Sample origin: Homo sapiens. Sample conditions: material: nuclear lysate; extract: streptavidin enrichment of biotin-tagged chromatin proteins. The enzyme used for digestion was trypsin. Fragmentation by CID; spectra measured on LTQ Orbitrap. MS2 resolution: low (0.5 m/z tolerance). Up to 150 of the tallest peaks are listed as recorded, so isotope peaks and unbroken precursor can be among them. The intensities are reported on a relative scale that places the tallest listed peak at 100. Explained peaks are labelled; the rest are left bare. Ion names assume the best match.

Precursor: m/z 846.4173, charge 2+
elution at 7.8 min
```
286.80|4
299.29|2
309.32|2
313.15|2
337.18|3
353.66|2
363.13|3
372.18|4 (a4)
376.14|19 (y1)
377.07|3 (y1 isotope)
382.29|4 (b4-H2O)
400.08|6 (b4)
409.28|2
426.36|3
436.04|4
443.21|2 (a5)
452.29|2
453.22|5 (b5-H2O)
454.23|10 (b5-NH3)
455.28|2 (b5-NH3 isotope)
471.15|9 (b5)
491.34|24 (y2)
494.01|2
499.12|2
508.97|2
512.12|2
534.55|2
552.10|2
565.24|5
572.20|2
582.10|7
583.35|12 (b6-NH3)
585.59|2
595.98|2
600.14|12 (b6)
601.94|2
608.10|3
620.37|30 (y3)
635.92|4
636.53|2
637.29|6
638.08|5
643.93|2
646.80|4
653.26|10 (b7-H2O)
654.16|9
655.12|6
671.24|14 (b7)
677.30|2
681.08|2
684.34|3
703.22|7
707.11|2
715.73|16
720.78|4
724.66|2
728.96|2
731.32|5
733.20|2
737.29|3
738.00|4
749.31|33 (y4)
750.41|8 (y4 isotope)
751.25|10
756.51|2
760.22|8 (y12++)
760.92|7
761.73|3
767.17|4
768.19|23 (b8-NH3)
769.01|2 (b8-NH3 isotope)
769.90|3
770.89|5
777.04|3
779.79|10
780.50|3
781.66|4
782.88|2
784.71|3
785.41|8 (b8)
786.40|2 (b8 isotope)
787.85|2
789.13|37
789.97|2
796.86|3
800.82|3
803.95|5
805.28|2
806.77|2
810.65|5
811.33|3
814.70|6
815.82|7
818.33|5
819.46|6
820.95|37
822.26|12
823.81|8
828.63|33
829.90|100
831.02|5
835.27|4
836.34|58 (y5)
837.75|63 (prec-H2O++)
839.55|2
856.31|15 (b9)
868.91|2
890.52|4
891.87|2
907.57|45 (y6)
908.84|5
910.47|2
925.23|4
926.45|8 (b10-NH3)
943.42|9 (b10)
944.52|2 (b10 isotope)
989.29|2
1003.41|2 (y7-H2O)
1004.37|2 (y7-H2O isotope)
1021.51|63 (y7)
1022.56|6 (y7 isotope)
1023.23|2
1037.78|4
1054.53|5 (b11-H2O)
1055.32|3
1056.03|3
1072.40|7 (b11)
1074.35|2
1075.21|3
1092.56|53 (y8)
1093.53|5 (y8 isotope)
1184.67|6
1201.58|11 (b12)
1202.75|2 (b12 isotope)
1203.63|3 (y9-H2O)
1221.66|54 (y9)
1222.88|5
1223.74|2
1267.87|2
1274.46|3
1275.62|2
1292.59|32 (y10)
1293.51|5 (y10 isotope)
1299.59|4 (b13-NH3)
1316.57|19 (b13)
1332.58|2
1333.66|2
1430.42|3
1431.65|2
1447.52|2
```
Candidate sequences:
#1 TANLAEANASEEDK(tmt) 99%
Modified residues: a TMT 6/10/11-plex tag on K14
Theoretical neutral mass: 1690.8213 Da
Cleavages seen: 11 of 13
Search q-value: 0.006
Protein: E3 ubiquitin-protein ligase RBBP6 (RBBP6, Q7Z6E9)
Taxon: Homo sapiens
Measured neutral mass: 1690.820 Da
Order taken from the database: T1-A2, N3-L4